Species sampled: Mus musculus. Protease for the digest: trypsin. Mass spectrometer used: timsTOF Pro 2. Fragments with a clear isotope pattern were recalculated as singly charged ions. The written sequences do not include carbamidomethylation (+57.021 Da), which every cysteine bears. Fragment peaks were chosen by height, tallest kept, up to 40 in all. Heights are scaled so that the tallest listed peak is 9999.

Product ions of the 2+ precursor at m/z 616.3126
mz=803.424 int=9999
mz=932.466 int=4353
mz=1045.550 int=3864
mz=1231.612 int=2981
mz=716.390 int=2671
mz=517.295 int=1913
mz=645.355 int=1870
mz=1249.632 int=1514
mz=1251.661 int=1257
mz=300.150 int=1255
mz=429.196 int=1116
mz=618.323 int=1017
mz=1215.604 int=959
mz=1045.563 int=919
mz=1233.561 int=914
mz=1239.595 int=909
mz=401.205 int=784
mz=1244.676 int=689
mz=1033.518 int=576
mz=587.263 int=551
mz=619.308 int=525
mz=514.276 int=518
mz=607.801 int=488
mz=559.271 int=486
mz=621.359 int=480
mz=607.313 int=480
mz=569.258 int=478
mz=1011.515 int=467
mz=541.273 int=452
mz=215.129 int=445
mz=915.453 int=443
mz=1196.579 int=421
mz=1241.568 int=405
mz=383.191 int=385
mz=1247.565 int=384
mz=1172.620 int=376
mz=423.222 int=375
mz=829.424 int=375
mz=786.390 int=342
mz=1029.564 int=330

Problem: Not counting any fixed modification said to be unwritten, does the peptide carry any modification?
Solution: The answer is no.

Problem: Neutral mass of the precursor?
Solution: Applying (m/z − 1.00728) × 2 yields 1230.611 Da.

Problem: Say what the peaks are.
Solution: 517.30 y4 | 645.36 y5 +Q | 716.39 y6 +A | 803.42 y7 +S | 932.47 y8 +E | 1045.55 y9 +L | 300.15 b3 +GEL | 429.20 b4 +E | 587.26 b6 +SA | 786.39 y7-NH3 | 514.28 y9-H2O²⁺ | 569.26 b6-H2O | 559.27 a6 | 607.80 parent-NH3²⁺ | 1231.61 parent

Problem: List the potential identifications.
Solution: GELESAQEQIK, 0.99